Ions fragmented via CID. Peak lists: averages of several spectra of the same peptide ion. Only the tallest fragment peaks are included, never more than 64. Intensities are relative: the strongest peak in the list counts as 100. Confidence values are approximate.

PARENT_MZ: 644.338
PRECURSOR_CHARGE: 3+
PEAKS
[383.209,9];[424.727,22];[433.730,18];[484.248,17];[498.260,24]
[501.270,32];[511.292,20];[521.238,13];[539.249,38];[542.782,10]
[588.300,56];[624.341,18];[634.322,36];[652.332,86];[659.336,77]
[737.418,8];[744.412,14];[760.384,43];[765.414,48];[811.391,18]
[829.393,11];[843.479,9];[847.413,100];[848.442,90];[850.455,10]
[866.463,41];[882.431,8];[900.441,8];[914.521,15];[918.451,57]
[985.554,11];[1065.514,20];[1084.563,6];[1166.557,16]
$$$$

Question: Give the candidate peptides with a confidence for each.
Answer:
1. HGATATLITFASTASPTQR	99%

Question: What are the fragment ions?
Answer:
mz,ion
383.209,b8++
424.727,b9-H2O++
433.730,b9++
484.248,y4-NH3+
498.260,b10-H2O++
501.270,y4+
521.238,b6-H2O+
539.249,b6+
542.782,b11++
588.300,y5+
624.341,a7+
634.322,b7-H2O+
652.332,b7+
659.336,y6+
737.418,a8+
760.384,y7+
765.414,b8+
829.393,y8-H2O+
847.413,y8+
848.442,b9-H2O+
866.463,b9+
900.441,y9-H2O+
918.451,y9+
1065.514,y10+
1084.563,b11+
1166.557,y11+

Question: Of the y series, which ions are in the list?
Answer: y4, y5, y6, y7, y8, y9, y10 and y11.

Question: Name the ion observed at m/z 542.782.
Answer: m/z 542.782 corresponds to b11++, i.e. the first 11 residues (HGATATLITFA), charge 2+.

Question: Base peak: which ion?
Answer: Ion y8+ is the peak at m/z 847.413: the last 8 residues (STASPTQR), charge 1+.